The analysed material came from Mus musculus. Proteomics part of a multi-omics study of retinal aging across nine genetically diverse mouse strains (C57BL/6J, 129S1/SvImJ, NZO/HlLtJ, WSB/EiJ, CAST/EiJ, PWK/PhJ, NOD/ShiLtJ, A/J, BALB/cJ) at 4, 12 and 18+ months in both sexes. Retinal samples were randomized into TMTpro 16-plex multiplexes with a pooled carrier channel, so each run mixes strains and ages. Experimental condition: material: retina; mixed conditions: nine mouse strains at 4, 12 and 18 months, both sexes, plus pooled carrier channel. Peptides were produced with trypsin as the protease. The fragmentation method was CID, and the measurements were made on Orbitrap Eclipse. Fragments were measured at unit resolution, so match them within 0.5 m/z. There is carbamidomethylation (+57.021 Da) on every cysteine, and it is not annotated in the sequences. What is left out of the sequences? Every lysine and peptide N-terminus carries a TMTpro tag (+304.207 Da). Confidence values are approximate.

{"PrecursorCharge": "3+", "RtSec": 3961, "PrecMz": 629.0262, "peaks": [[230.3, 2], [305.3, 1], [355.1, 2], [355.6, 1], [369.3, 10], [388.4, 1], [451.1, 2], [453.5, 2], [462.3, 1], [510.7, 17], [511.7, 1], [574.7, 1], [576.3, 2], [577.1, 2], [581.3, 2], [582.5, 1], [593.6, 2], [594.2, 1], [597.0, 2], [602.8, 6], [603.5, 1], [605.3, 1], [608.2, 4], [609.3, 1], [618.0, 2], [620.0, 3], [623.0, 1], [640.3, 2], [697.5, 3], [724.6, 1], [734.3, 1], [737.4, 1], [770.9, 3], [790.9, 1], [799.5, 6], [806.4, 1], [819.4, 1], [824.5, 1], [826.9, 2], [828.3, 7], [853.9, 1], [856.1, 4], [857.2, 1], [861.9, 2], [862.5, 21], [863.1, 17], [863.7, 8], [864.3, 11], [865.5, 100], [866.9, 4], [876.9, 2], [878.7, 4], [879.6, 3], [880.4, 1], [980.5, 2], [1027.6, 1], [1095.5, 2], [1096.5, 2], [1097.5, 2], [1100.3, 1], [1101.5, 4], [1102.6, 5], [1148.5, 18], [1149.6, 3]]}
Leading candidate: KPADMQNFGLR - 99%
Molecular formula: C71[13C]14H139N19[15N]4O22S
Precursor mass error: +1.6 ppm
Bonds covered: 8 of 10
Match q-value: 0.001
Protein: SWI/SNF complex subunit SMARCC2 (Smarcc2, Q6PDG5)
Location: 568-578
Species: Mus musculus
Measured neutral mass: 1884.057 Da
Explained peaks: 369.3: b1 2+, 453.5: b3 2+, 510.7: b4 2+, 576.3: b5 2+, 697.5: b7 2+, 770.9: b8 2+, 799.5: b9 2+, 856.1: b10 2+, 865.5: y7, 980.5: y8, 1148.5: y10, 1149.6: y10 13C